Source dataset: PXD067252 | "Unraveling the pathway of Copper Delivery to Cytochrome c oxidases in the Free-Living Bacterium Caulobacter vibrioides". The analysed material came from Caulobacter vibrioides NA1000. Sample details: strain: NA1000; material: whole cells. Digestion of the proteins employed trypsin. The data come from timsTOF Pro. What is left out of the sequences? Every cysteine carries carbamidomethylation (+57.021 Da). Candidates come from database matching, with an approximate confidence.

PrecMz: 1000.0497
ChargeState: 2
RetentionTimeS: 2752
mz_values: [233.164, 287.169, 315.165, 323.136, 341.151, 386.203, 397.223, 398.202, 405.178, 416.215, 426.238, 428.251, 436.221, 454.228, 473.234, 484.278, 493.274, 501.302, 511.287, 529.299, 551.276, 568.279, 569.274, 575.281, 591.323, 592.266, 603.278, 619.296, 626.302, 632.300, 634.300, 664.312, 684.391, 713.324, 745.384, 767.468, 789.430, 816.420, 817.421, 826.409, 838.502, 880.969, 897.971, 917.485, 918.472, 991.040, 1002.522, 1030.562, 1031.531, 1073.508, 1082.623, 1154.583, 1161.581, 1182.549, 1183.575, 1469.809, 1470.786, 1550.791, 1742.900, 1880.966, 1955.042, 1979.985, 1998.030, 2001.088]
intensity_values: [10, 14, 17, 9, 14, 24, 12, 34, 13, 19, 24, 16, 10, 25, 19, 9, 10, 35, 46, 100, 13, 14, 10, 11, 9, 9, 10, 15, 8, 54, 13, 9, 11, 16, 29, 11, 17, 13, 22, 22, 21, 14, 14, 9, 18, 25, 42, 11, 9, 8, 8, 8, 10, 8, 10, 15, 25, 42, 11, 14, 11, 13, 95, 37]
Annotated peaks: 405.178 (y3), 575.281 (y5), 632.300 (y6), 745.384 (y7), 816.420 (y8), 917.485 (y9), 1030.562 (y10), 1161.581 (y11), 1470.786 (y14), 315.165 (b4), 428.251 (b5), 529.299 (b6), 838.502 (b9), 1082.623 (b11), 511.287 (b6-H2O), 287.169 (a4), 501.302 (a6), 991.040 (precursor-H2O++)
Candidates, best first:
#1 ASGVLTPVLMLTALGAVDDR - 0.99
Elemental formula: C87H151N23O28S | Calculated monoisotopic mass: 1998.0820 Da | Mass error: +1.4 ppm | Explained intensity: 37% | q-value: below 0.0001 | Source protein: Two-component response regulator protein (CCNA_01351, A0A0H3C6A7)